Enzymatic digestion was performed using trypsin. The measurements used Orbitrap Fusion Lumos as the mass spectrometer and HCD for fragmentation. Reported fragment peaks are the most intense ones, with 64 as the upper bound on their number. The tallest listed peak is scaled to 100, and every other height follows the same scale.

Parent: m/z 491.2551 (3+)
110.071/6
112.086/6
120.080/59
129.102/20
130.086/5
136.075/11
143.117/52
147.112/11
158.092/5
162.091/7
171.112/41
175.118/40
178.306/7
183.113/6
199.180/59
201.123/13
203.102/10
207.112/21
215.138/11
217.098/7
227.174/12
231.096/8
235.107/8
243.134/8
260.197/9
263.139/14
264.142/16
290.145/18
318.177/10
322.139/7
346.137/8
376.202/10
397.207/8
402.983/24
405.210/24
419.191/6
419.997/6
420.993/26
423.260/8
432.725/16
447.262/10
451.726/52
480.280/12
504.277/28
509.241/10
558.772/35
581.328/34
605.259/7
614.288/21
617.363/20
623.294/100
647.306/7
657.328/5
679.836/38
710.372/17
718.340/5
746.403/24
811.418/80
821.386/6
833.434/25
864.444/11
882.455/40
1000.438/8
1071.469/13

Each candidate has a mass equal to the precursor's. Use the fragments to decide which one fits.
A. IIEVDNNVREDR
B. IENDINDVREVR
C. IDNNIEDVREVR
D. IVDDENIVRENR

IIEVDNNVREDR, candidate A.

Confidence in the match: firm
Fragment assignments: y10++ at 623.29 | a2+ at 199.18 | y7++ at 451.73 | y1+ at 175.12 | y11++ at 679.84 | y9++ at 558.77 | y10-H2O++ at 614.29 | y2+ at 290.15 | b2+ at 227.17 | y8++ at 509.24 | y8-NH3+ at 1000.44 | y3+ at 419.19 | imm R-NH3 at 112.09 | y5-NH3+ at 657.33 | y1-NH3+ at 158.09
Another precursor seems to contribute: VATETGYLK, 2+, precursor 491.27. Ions: y1+ at 147.11 | b2+ at 171.11 | y2+ at 260.20 | y3+ at 423.26 | y4+ at 480.28 | y5+ at 581.33 | y6+ at 710.37 | y7+ at 811.42 | y8+ at 882.46